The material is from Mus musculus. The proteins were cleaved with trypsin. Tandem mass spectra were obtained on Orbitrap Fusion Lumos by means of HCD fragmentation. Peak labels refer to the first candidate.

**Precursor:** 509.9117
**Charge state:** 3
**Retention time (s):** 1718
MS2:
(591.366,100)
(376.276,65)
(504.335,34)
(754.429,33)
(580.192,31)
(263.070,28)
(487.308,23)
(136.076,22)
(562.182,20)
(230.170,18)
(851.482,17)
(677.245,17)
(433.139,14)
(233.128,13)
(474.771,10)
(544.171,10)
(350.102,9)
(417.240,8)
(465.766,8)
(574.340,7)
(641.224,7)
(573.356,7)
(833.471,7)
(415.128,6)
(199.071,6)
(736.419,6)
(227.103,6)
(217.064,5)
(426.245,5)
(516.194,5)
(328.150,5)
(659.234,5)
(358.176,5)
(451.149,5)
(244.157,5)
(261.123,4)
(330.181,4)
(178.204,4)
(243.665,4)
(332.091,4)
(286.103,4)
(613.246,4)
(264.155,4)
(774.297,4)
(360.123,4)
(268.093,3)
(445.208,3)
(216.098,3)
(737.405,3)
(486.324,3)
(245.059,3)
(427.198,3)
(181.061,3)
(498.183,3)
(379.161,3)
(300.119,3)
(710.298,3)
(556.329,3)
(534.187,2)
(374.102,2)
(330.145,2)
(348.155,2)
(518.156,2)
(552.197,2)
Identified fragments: [(136.076, "Y immonium"), (199.071, "b2-CH4SO"), (216.098, "int. SQ"), (227.103, "int. EP"), (230.170, "intact tag"), (233.128, "int. PY-CO"), (244.157, "y2-NH3^2"), (245.059, "b2-H2O"), (261.123, "int. PY"), (263.070, "b2"), (286.103, "b3-CH4SO"), (328.150, "int. TEP"), (330.145, "int. PYS-H2O"), (332.091, "b3-H2O"), (348.155, "int. PYS"), (350.102, "b3"), (358.176, "int. PPY"), (376.276, "y1"), (379.161, "int. YSQ"), (417.240, "y5-H2O^2"), (426.245, "y5^2"), (433.139, "b4-H2O"), (445.208, "int. PPYS"), (451.149, "b4"), (465.766, "y6-H2O^2"), (474.771, "y6^2"), (486.324, "y2-H2O"), (487.308, "y2-NH3"), (504.335, "y2"), (516.194, "b5-CH4SO"), (552.197, "a5"), (562.182, "b5-H2O"), (573.356, "y3-H2O"), (574.340, "y3-NH3"), (580.192, "b5"), (591.366, "y3"), (613.246, "b6-CH4SO"), (659.234, "b6-H2O"), (677.245, "b6"), (710.298, "b7-CH4SO"), (736.419, "y4-H2O"), (737.405, "y4-NH3"), (754.429, "y4"), (774.297, "b7"), (833.471, "y5-H2O"), (851.482, "y5")]
Rank 1: M[Oxidation]DSTEPPYSQK[TMT6plex]
Estimated probability: 99%
Modified residues: oxidation on M1 and a TMT 6/10/11-plex tag on K11; Formula: C62[13C]4H103N14[15N]O24S; Matched intensity: 89%; Bond coverage: 9 of 10; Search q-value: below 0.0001; Precursor neutral mass: 1526.713 Da; Order taken from the database: M1-D2